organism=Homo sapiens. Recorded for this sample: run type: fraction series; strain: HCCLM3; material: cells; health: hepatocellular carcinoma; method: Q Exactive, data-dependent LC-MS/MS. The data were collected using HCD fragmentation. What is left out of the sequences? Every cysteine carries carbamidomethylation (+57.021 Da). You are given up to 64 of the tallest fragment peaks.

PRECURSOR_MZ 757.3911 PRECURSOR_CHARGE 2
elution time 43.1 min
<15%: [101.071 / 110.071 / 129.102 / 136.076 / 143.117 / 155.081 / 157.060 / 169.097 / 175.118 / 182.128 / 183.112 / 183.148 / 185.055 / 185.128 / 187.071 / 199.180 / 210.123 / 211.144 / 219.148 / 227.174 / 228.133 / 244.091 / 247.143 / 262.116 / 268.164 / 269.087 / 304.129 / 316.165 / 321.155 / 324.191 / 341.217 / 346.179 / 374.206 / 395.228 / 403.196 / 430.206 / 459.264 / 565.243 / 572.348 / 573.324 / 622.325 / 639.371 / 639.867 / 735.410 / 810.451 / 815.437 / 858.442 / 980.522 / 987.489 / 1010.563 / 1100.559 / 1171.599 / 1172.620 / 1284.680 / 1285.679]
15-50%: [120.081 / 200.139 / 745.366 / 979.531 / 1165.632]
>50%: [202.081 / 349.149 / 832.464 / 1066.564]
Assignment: SNFVSFPLYLNGR - confident
PTMs: none
Elemental formula: C71H104N18O19
Precursor mass error: -3.2 ppm
Intensity explained: 65%
Bonds covered: 10 of 12
Protein: Heat shock protein 75 kDa, mitochondrial (TRAP1, Q12931)
Position in protein: 278-290
Organism: Homo sapiens
Observed mass: 1512.768 Da
Order not fixed by the main ion series: S1-N2, N11-G12
Assignments: 120.081 imm. F; 136.076 imm. Y; 175.118 y1; 183.148 internal PL-CO; 185.055 b2-NH3; 200.139 internal LN-CO; 202.081 b2; 211.144 internal PL; 219.148 internal FV-CO; 228.133 internal LN; 247.143 internal FV; 262.116 internal NF; 321.155 a3; 346.179 y3; 349.149 b3; 374.206 internal PLY; 430.206 b4-H2O; 459.264 y4; 622.325 y5; 735.410 y6; 815.437 y7-NH3; 832.464 y7; 979.531 y8; 1066.564 y9; 1165.632 y10